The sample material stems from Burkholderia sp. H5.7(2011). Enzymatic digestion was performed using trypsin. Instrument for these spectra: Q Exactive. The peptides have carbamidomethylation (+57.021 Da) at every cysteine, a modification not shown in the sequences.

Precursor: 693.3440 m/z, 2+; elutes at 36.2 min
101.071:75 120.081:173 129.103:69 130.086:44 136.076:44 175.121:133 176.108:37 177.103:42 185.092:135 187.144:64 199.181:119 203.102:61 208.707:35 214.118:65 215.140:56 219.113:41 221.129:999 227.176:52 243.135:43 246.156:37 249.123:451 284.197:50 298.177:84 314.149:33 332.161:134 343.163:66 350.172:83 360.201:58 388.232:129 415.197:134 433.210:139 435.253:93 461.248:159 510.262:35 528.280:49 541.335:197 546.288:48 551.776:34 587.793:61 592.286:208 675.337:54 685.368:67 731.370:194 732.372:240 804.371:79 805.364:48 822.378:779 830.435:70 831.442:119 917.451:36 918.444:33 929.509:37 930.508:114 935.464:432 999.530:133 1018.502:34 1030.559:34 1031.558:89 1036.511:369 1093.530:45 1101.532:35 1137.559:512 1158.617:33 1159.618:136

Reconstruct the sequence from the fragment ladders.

In neutral form, the 2+ precursor at m/z 693.3440 has a mass of 1384.673 Da.

Here is the y series, read from the C-terminus and starting from water plus a proton (19.018):
y1 175.121: +156.103 = R
y2 246.156: +71.035 = A
y3 360.201: +114.045 = N
y4 461.248: +101.047 = T
y5 592.286: +131.038 = M
y7 822.378: +230.092 = a gap, perhaps E + T, or M + V
y8 935.464: +113.086 = L/I
y9 1036.511: +101.047 = T
y10 1137.559: +101.048 = T
How far from the last y ion to MH+? 248.12 = a gap, perhaps F + T

The b series goes from the N-terminus, and its starting value is a proton (1.007):
b2 249.123: +248.116 = a gap, perhaps F + T
b3 350.172: +101.049 = T

Partial sequence: [gap 248.116]TTL[gap 230.092]MTNAR. Read L as L or I.

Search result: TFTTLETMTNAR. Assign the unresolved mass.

- TF: calculated 248.116, observed 248.116
- ET: calculated 230.090, observed 230.092
Calculated mass 1384.666 Da; observed 1384.673 Da.

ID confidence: 99%
Interpreted peaks: 175.121 -> y1 +R, 246.156 -> y2 +A, 360.201 -> y3 +N, 461.248 -> y4 +T, 592.286 -> y5 +M, 822.378 -> y7 +ET, 935.464 -> y8 +L, 1036.511 -> y9 +T, 1137.559 -> y10 +T, 249.123 -> b2 +TF, 350.172 -> b3 +T, 804.371 -> y7-18, 917.451 -> y8-18, 918.444 -> y8-17, 1018.502 -> y9-18, 332.161 -> b3-18, 433.210 -> b4-18, 546.288 -> b5-18, 675.337 -> b6-18, 221.129 -> a2, 185.092 -> internal TT-18, 187.144 -> internal TL-28, 203.102 -> internal TT, 215.140 -> internal TL, 243.135 -> internal LE, 120.081 -> Imm-F
Likely also present: LLGATVVPVESGSR (2+), giving 227.176 -> b2, 284.197 -> b3, 731.370 -> y7, 830.435 -> y8, 929.509 -> y9, 1030.559 -> y10, 1158.617 -> y12